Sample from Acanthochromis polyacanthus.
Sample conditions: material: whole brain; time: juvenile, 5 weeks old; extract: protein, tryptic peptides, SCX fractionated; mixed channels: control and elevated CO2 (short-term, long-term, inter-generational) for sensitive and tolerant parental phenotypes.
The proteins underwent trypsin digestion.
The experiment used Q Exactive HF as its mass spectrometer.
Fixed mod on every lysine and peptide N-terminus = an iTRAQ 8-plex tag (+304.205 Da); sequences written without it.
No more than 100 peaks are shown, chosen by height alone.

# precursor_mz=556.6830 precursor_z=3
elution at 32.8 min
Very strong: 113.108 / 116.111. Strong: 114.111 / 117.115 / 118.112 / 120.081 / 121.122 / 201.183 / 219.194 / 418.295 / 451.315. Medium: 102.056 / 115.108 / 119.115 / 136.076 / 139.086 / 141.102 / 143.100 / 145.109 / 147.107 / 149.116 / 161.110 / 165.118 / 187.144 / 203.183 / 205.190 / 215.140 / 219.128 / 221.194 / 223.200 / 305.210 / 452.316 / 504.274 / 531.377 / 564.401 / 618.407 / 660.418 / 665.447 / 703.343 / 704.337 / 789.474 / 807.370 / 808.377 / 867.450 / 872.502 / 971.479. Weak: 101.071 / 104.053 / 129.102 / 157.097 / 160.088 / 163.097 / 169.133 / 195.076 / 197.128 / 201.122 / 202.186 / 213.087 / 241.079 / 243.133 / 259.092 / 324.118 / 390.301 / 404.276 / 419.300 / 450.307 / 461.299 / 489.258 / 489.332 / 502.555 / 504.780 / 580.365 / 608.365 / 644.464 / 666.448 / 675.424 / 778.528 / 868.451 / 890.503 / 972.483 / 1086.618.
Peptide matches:
1. IIEETLTLK | high
Chemical formula: C62[13C]14H134N16[15N]2O22; Calculated monoisotopic mass: 1667.0330 Da; Share of listed intensity explained: 59%; Cleavages seen: 7 of 8; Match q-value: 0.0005; Protein's organism: Acanthochromis polyacanthus; Residues whose order the peaks leave open: E4-T5
Labelled peaks:
m/z 113.108: reporter
m/z 116.111: reporter
m/z 451.315: y1
m/z 121.122: reporter
m/z 418.295: b1
m/z 114.111: reporter
m/z 118.112: reporter
m/z 117.115: reporter
m/z 531.377: b2
m/z 305.210: intact tag
m/z 660.418: b3
m/z 564.401: y2
m/z 115.108: reporter
m/z 119.115: reporter
m/z 102.056: imm(E)
m/z 452.316: y1 iso1
m/z 665.447: y3
m/z 872.502: b5-H2O
m/z 419.300: b1 iso1
m/z 666.448: y3 iso1
m/z 890.503: b5
m/z 390.301: a1
m/z 1086.618: b7-H2O
m/z 778.528: y4